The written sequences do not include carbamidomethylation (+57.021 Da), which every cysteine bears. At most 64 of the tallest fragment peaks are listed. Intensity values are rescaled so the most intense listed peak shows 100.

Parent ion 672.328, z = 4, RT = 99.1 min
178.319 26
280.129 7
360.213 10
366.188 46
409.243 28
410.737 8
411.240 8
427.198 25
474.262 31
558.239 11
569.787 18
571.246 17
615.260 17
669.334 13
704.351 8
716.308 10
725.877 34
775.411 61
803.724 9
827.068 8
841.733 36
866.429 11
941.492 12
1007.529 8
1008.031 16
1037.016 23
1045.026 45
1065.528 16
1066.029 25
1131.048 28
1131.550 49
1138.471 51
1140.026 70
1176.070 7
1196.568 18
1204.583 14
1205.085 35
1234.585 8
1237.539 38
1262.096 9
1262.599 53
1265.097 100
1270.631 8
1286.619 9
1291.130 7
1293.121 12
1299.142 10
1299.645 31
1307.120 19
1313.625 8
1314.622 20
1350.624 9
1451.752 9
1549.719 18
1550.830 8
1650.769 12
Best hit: FDFMGTCVYVLAQTCGTRPGLHR - good
Modifications: only the fixed ones
Elemental formula: C117H180N34O33S3
Monoisotopic mass: 2685.2614 Da
Explained intensity: 68%
Bonds covered: 16 of 22
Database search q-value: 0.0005
Source protein: IgGFc-binding protein (FCGBP, Q9Y6R7)
Species: Homo sapiens
Precursor neutral mass: 2685.283 Da
Order taken from the database: C7-Y9, A12-Q13, C15-G16, R18-G20
Peak assignments:
178.319 26 none
280.129 7 c2
360.213 10 z6(2+)
366.188 46 none
409.243 28 z3
410.737 8 z7(2+)
411.240 8 none
427.198 25 c3
474.262 31 none
558.239 11 c4
569.787 18 z10(2+)
571.246 17 none
615.260 17 c5
669.334 13 z12(2+)
704.351 8 none
716.308 10 c6
725.877 34 z13(2+)
775.411 61 z14(2+)
803.724 9 none
827.068 8 none
841.733 36 z22(3+)
866.429 11 none
941.492 12 none
1007.529 8 none
1008.031 16 none
1037.016 23 z18(2+)
1045.026 45 y18(2+)
1065.528 16 z19(2+)
1066.029 25 z19(2+) M+1
1131.048 28 z20(2+)
1131.550 49 z20(2+) M+1
1138.471 51 c9
1140.026 70 c20(2+)
1176.070 7 none
1196.568 18 c21(2+)
1204.583 14 z21(2+)
1205.085 35 z21(2+) M+1
1234.585 8 none
1237.539 38 c10
1262.096 9 z22(2+)
1262.599 53 none
1265.097 100 c22(2+)
1270.631 8 none
1286.619 9 none
1291.130 7 none
1293.121 12 none
1299.142 10 none
1299.645 31 none
1307.120 19 none
1313.625 8 none
1314.622 20 none
1350.624 9 c11
1451.752 9 z13+1
1549.719 18 c13
1550.830 8 z14+1
1650.769 12 c14

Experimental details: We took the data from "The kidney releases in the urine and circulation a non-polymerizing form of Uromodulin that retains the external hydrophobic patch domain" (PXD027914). Sample source (organism): Homo sapiens. Digested with trypsin. The spectra were recorded with EThcD fragmentation.